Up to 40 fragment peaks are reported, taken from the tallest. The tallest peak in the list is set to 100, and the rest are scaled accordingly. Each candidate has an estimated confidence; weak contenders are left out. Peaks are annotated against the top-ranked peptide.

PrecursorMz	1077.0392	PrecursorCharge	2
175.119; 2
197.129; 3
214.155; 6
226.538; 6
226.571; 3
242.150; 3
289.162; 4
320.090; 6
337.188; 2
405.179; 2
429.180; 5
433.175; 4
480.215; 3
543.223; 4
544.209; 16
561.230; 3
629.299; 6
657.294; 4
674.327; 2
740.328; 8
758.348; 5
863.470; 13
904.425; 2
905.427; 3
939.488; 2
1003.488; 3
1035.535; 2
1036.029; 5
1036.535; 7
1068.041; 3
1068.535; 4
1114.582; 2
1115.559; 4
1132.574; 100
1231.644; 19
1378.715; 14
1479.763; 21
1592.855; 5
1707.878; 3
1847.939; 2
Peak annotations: [(175.119, "y(1) +R"), (289.162, "y(2) +N"), (863.470, "y(7)"), (1035.535, "y(9) +GD"), (1132.574, "y(10) +P"), (1231.644, "y(11) +V"), (1378.715, "y(12) +F"), (1479.763, "y(13) +T"), (1592.855, "y(14) +I"), (1707.878, "y(15) +D"), (242.150, "b(2) +QL"), (561.230, "b(5) +GM(+15.99)D"), (674.327, "b(6) +I"), (1114.582, "y(10)-H2O"), (1115.559, "y(10)-NH3"), (1847.939, "y(17)-CH4SO"), (429.180, "b(4)-NH3"), (543.223, "b(5)-H2O"), (544.209, "b(5)-NH3"), (657.294, "b(6)-NH3"), (758.348, "b(7)-NH3"), (904.425, "b(8)-H2O"), (1003.488, "b(9)-H2O"), (214.155, "a(2)"), (1068.041, "precursor-H2O²⁺"), (1068.535, "precursor-NH3²⁺"), (197.129, "int VP"), (320.090, "int GM(+15.99)D"), (433.175, "int LGM(+15.99)D")]
Assignment: QLGM(+15.99)DITFVPGDFNTLVNR
Match confidence: 0.99
Modifications: oxidation on M4; Molecular formula: C95H149N25O30S; Intensity explained: 85%; Bonds covered: 11 of 18; Protein match: Peptide/nickel transport system substrate-binding protein (SAMN02745226_00411, A0A1M7S0N2); Position in protein: 428-446; Protein's organism: Fervidobacterium gondwanense

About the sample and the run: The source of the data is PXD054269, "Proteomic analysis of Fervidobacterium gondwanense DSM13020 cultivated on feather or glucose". Origin (species): Fervidobacterium gondwanense DSM 13020. Sample details: strain: DSM 13020; genome: CP126501. Digestion enzyme: trypsin. The experiment used Orbitrap Exploris 480 as its mass spectrometer.